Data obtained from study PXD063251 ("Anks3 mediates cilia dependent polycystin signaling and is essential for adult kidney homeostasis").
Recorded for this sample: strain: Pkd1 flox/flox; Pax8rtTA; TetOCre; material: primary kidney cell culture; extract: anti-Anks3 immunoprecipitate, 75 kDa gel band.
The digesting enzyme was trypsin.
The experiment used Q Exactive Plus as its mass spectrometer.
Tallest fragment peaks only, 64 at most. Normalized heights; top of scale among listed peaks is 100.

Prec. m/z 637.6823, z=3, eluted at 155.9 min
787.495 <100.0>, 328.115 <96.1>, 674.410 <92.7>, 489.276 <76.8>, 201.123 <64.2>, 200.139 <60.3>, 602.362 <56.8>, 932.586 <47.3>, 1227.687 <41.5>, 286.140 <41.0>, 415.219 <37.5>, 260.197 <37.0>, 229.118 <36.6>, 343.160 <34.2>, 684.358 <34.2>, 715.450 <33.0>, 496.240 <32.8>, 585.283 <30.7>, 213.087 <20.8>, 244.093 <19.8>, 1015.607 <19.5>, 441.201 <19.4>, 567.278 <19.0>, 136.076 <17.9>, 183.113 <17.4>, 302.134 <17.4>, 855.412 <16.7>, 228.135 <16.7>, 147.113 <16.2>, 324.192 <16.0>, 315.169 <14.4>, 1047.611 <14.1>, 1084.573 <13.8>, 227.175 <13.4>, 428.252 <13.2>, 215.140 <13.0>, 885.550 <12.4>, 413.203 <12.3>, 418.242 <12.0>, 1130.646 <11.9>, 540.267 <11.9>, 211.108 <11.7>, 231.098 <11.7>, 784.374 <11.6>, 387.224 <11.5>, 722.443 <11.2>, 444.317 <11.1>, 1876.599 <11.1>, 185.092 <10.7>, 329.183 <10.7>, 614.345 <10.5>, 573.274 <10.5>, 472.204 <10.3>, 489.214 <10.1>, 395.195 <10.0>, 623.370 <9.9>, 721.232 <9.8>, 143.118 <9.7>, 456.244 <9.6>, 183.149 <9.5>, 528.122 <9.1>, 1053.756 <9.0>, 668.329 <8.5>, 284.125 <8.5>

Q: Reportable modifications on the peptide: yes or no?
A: No modification to report.

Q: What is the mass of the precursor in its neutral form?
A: The calculation (m/z − 1.00728) × 3 returns 1910.025 Da.

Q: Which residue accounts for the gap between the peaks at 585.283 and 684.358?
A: The gap equals 99.075 and corresponds to valine (V), which has a residue mass of 99.068.

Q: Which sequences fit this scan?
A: {"EVLGDAVPDDILTEAILK": "confident, 99%"}

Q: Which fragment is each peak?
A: 787.495 is y7, 328.115 is int(PDD), 674.410 is y6, 201.123 is a2, 1227.687 is y11, 286.140 is int(LGD), 415.219 is int(LTEA), 260.197 is y2, 229.118 is b2, 343.160 is int(GDAV), 684.358 is b7, 496.240 is b5-H2O, 585.283 is b6, 244.093 is int(GDA), 1015.607 is y9, 441.201 is int(PDDI), 567.278 is b6-H2O, 302.134 is int(TEA), 147.113 is y1, 324.192 is b3-H2O, 1130.646 is y10, 211.108 is b2-H2O, 444.317 is y4, 614.345 is y11^2+, 284.125 is int(TEA-H2O)

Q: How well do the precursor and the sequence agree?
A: The expected m/z is 637.6822, making the error +0.1 ppm.

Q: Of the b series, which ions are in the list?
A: b2, b6 and b7.